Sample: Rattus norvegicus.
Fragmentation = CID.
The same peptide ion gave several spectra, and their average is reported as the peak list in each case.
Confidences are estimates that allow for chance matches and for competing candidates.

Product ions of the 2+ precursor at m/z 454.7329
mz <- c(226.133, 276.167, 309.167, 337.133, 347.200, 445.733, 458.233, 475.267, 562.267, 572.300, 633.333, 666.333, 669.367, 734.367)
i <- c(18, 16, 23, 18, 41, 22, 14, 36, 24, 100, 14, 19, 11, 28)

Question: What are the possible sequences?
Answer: Q[Gln->pyro-Glu]AGPPQATR
How sure: very high, 99%
Other contenders: -

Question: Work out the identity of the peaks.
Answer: y_2 at 276.17, y_3 at 347.20, precursor-H2O++ at 445.73, y_4-NH3 at 458.23, y_4 at 475.27, b_6 at 562.27, y_5 at 572.30, y_6 at 669.37, b_8 at 734.37

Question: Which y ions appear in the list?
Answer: y2, y3, y4, y5 and y6.

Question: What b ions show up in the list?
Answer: b6 and b8.

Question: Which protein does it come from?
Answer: Synapsin-1 (Syn1, P09951), residues 555 to 563.

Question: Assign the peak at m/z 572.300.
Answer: The ion at m/z 572.300 is y_5, corresponding to the last 5 residues (PQATR), charge 1+.